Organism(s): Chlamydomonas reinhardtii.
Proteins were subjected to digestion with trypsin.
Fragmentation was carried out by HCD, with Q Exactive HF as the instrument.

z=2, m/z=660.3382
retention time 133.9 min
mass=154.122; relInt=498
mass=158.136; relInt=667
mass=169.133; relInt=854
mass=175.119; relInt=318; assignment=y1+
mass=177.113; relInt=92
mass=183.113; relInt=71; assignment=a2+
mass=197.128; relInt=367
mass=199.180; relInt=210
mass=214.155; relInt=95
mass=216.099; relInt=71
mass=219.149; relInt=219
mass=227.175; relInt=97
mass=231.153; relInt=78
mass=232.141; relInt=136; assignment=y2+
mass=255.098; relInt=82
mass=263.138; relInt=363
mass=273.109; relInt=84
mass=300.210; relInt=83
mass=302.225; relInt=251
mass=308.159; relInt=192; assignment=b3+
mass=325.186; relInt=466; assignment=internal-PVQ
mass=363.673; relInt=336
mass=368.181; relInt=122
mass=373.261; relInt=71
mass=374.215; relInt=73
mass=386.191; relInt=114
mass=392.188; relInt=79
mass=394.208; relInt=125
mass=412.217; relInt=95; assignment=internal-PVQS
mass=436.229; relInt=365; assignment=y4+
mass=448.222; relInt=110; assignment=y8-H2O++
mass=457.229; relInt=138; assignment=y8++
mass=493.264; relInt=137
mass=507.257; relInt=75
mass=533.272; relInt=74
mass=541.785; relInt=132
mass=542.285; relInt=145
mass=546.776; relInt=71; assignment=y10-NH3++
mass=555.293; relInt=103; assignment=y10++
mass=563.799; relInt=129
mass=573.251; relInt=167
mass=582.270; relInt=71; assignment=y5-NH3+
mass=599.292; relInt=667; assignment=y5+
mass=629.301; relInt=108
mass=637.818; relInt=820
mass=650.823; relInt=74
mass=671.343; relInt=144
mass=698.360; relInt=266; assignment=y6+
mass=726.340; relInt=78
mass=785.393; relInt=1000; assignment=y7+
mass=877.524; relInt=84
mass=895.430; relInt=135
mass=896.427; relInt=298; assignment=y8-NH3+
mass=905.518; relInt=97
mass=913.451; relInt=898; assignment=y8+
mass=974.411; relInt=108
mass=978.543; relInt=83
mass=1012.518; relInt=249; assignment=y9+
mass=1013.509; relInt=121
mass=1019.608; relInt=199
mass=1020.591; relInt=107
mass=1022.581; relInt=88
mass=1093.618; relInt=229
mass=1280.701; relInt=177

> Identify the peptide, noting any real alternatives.
[-17.0265]-QVPVQSVYGFGR - near certain, 99%

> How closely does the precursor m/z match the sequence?
The mass error is -3.9 ppm, as the calculated m/z is 660.3408.

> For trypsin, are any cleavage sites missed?
There are none.